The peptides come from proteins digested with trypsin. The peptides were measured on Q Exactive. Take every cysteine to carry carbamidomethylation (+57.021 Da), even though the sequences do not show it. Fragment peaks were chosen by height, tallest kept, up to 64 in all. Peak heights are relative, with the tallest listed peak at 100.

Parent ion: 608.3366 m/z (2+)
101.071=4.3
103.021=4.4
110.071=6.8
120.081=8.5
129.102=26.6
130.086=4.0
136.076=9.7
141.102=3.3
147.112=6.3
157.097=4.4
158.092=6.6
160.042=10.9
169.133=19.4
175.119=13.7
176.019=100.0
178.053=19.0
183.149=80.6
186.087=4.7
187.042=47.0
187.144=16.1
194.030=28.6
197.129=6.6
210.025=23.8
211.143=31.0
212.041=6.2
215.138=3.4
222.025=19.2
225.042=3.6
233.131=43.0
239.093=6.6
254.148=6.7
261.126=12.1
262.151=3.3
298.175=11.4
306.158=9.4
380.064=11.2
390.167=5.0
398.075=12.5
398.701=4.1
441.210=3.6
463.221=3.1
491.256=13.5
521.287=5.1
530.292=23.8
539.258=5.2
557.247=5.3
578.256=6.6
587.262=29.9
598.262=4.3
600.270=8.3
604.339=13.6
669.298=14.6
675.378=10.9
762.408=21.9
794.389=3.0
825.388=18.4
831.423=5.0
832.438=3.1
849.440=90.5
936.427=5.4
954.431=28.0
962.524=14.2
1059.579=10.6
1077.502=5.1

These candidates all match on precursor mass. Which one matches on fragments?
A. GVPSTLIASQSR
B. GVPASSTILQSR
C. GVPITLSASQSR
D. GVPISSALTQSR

D - GVPISSALTQSR.

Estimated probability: 99%
Peak annotations: 101.071 Imm-Q, 129.102 a(2), 157.097 b(2), 158.092 y(1)-NH3, 175.119 y(1), 254.148 b(3), 262.151 y(2), 298.175 internal PIS, 491.256 y(4), 521.287 y(10)-H2O²⁺, 530.292 y(10)²⁺, 604.339 y(5), 675.378 y(6), 762.408 y(7), 831.423 y(8)-H2O, 849.440 y(8), 962.524 y(9), 1059.579 y(10)
Likely co-fragmented peptide: M(ox)IEGVAYEMR/2 at m/z 607.78, with 261.126 b(2), 306.158 y(2), 390.167 b(3), 598.262 y(4), 669.298 y(5), 825.388 y(7), 954.431 y(8)